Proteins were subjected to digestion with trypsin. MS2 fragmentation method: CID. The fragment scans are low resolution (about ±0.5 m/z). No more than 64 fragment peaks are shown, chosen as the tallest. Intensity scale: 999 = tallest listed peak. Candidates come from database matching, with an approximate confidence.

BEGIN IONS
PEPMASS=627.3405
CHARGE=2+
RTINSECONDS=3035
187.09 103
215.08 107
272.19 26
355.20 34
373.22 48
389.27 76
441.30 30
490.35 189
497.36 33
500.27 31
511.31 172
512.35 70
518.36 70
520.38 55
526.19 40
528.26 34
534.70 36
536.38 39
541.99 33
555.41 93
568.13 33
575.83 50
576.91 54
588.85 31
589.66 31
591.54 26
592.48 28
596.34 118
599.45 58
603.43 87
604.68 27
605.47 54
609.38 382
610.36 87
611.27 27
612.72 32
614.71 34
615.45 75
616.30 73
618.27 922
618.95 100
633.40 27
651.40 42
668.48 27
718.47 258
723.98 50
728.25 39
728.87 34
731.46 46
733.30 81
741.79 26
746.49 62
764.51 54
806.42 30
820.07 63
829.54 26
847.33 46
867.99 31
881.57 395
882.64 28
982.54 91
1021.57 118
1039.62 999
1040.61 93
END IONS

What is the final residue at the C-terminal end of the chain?
That is arginine (R).

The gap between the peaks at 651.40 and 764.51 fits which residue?
The interval measures 113.11 and matches leucine or isoleucine (L/I), residue mass 113.08.

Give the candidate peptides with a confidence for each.
TLGTYDITTIR
Estimated probability: 0.99
Runners-up: none found

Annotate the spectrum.
- a2+, 187.09
- b2+, 215.08
- b3+, 272.19
- b4-H2O+, 355.20
- b4+, 373.22
- y3+, 389.27
- y7++, 441.30
- y4+, 490.35
- y9-H2O++, 511.31
- b5-H2O+, 518.36
- y9++, 520.38
- b5+, 536.38
- y10++, 576.91
- y5+, 603.43
- precursor-H2O++, 618.27
- b6-H2O+, 633.40
- b6+, 651.40
- y6+, 718.47
- b7-H2O+, 746.49
- b7+, 764.51
- y7+, 881.57
- y7+ M+1, 882.64
- y8+, 982.54
- y9-H2O+, 1021.57
- y9+, 1039.62
- y9+ M+1, 1040.61

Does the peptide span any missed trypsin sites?
There are none.